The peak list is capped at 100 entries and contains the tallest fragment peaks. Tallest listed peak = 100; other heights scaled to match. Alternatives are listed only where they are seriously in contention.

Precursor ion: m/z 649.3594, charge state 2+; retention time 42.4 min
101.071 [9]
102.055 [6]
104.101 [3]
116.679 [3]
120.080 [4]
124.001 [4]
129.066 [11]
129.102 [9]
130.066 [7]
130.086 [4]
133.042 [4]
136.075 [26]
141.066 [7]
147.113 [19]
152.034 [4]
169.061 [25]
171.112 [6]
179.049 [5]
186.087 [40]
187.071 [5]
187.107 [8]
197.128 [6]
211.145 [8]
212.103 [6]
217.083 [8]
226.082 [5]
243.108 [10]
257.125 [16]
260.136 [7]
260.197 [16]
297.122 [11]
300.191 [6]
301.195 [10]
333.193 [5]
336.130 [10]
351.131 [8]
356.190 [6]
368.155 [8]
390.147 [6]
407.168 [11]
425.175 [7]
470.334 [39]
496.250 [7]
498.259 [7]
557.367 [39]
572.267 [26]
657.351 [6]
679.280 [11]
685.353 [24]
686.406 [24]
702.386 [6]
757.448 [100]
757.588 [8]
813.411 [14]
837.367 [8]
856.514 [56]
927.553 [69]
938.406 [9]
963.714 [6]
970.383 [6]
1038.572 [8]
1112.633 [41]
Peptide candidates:
1) GQGQAVAESPLLK	confident
Calculated monoisotopic mass: 1296.7038 Da
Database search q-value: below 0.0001
Species: Toxoplasma gondii
Order not fixed by the main ion series: G1-Q2, P10-L11
Ions assigned:
imm(Q)	101.071
imm(E)	102.055
y(1)-18	129.102
y(1)-17	130.086
y(1)	147.113
b(2)-17	169.061
internal AV	171.112
b(2)	186.087
internal PL	211.145
internal ES	217.083
b(3)-17	226.082
b(3)	243.108
internal GQA	257.125
y(2)	260.197
internal GQAV	356.190
b(5)-17	425.175
y(4)	470.334
y(5)	557.367
y(6)	686.406
y(7)	757.448
y(8)	856.514
y(9)	927.553
y(11)	1112.633

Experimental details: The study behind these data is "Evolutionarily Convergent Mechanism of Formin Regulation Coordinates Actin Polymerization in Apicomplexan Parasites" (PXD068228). The sample was taken from Toxoplasma gondii ME49. The peptides come from proteins digested with trypsin. Instrument for these spectra: Orbitrap Eclipse.